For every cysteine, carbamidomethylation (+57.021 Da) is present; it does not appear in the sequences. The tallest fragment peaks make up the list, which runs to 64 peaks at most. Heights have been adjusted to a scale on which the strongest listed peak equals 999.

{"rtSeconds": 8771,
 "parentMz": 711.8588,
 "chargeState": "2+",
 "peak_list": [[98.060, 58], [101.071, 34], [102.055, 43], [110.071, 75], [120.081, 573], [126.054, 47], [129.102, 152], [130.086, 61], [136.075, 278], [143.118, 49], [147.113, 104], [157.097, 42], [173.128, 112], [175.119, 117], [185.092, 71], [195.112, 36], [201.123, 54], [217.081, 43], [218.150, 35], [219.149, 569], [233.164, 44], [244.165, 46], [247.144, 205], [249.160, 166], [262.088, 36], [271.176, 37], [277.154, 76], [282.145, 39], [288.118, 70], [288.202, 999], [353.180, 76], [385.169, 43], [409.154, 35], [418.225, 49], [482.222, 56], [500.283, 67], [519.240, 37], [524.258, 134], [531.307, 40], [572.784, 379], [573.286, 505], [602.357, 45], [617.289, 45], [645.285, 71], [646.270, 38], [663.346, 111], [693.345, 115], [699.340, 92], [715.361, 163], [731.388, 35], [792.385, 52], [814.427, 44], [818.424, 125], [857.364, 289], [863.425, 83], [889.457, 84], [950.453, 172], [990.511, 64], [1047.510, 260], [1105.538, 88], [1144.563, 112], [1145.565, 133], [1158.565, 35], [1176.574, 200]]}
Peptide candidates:
* FVADTASEALEAAK, probability 0.99
Elemental formula: C62H99N15O23
Error: -0.5 ppm
From protein: Succinate--CoA ligase [GDP-forming] subunit beta, mitochondrial (suclg2, F1R7X5)
Measured neutral mass: 1421.703 Da
Specificity: one end was not made by the enzyme
Order not shown by the fragments: F1-V2, E11-A12
Fragment matches: y1 = 147.113; y2 = 218.150; y4 = 418.225; y5 = 531.307; y6 = 602.357; y7 = 731.388; y8 = 818.424; y9 = 889.457; y10 = 990.511; y11 = 1105.538; y12 = 1176.574; b2 = 247.144; y1-H2O = 129.102; y1-NH3 = 130.086; y2-NH3 = 201.123; y3-H2O = 271.176; y12-H2O = 1158.565; a2 = 219.149; int ADT = 288.118; imm. E = 102.055; imm. F = 120.081

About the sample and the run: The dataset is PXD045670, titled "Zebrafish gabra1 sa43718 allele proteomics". Species of origin: Danio rerio. Recorded for this sample: material: whole brain homogenate. The proteins had been digested by trypsin. The data come from Q Exactive.